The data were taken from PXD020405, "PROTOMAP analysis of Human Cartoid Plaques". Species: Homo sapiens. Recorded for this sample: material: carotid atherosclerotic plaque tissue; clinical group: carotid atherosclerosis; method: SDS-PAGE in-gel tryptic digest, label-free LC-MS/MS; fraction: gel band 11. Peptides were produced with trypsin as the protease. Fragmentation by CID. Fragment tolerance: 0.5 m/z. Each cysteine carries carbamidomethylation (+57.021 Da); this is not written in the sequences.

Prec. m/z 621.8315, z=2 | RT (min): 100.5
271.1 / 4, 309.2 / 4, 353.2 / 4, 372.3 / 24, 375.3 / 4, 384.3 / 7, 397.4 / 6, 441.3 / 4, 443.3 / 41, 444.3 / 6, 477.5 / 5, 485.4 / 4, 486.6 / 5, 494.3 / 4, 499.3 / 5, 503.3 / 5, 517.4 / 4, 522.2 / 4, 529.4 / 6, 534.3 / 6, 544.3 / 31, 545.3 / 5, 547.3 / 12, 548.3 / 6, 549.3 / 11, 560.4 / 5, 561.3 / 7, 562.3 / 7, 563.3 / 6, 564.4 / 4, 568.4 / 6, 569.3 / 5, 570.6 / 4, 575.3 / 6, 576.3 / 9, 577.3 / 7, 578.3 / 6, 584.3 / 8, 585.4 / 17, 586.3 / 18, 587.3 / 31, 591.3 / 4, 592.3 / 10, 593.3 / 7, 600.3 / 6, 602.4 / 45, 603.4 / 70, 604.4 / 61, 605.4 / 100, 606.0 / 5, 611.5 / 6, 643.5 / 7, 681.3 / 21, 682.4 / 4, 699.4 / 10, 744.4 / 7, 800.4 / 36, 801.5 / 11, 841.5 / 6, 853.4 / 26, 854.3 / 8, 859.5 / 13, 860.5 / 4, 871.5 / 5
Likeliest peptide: (+27.99)-ELLDTVTAPQK (80%)
Peak assignments: b2 (271.1), y3 (372.3), b3 (384.3), y4 (443.3), y4 isotope (444.3), b4 (499.3), y5 (544.3), y5 isotope (545.3), b5 (600.3), y6 (643.5), b6-H2O (681.3), b6-H2O isotope (682.4), b6 (699.4), y7 (744.4), b7 (800.4), b7 isotope (801.5), y8-H2O (841.5), b8-H2O (853.4), b8-H2O isotope (854.3), y8 (859.5), y8 isotope (860.5), b8 (871.5)